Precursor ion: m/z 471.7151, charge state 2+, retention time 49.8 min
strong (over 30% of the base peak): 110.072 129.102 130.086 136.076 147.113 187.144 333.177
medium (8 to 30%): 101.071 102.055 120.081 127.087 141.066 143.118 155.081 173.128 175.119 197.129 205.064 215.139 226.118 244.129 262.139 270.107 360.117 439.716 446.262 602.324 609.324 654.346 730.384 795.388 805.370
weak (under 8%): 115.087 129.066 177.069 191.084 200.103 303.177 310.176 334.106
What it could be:
1) M[Oxidation]GEYLADK (99%)
PTMs: oxidation on M1
Molecular formula: C40H63N9O15S
Monoisotopic mass: 941.4164 Da
Error: -0.8 ppm
Explained intensity: 53%
Bond coverage: 7 of 7
Protein's organism: Bordetella bronchiseptica
Measured neutral mass: 941.416 Da
Stretches of unproven order: none
Fragment assignments: 102.055 imm. E, 129.102 y1-H2O, 130.086 y1-NH3, 136.076 imm. Y, 141.066 b2-CH4SO, 147.113 y1, 177.069 a2, 205.064 b2, 244.129 y2-H2O, 262.139 y2, 270.107 b3-CH4SO, 333.177 y3, 334.106 b3, 439.716 prec-CH4SO++, 446.262 y4, 609.324 y5, 795.388 y7

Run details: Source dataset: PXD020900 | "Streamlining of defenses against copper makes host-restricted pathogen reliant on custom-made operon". The sample material stems from Bordetella bronchiseptica. The sample: material: cells; medium: Stainer-Scholte medium. Proteins were digested with trypsin. The experiment used Q Exactive as its mass spectrometer.